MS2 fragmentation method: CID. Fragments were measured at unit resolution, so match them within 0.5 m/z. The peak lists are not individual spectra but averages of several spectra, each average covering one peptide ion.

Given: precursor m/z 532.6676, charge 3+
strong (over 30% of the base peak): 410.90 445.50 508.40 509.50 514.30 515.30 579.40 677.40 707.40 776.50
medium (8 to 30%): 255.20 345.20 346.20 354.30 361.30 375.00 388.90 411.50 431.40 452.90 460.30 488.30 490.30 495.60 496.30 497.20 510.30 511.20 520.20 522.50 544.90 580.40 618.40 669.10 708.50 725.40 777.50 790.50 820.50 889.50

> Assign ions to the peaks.
361.30 [y3], 508.40 [y4], 579.40 [y5], 707.40 [y6], 354.30 [y6^2+], 820.50 [y7], 410.90 [y7^2+], 460.30 [y8^2+], 677.40 [b6], 776.50 [b7], 388.90 [b7^2+], 889.50 [b8], 445.50 [b8^2+], 509.50 [b9^2+], 544.90 [b10^2+], 618.40 [b11^2+], 669.10 [b12^2+], 725.40 [b13^2+], 490.30 [y4-18], 580.40 [y5 isotope], 708.50 [y6 isotope], 777.50 [b7 isotope]

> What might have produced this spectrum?
  VTHLLLVIQAFTIK, 0.99